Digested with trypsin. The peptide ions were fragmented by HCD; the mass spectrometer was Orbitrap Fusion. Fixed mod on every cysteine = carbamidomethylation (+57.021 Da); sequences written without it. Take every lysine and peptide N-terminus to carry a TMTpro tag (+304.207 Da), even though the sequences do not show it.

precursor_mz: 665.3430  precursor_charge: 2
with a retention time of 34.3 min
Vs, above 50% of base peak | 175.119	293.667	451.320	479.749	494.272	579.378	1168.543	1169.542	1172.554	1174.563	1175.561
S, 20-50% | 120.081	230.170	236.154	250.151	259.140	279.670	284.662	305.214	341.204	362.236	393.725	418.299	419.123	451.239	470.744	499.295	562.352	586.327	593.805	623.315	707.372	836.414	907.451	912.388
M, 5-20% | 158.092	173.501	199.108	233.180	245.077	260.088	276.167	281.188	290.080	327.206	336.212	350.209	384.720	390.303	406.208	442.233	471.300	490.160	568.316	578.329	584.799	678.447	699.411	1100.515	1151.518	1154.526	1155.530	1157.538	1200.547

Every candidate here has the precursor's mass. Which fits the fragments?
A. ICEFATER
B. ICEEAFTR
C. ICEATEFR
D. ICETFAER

B, that is, ICEEAFTR. Match counts for b and y ions: 6 for A, 10 for B, 7 for C and 6 for D.

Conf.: 0.99
Interpreted peaks:
120.081: imm. F
158.092: y1-NH3
175.119: y1
259.140: y2-NH3
276.167: y2
305.214: intact tag
390.303: a1
406.208: y3-NH3
418.299: b1
419.123: CEE internal
490.160: CEEA internal
494.272: y4
578.329: b2
623.315: y5
707.372: b3
836.414: b4
907.451: b5
912.388: y7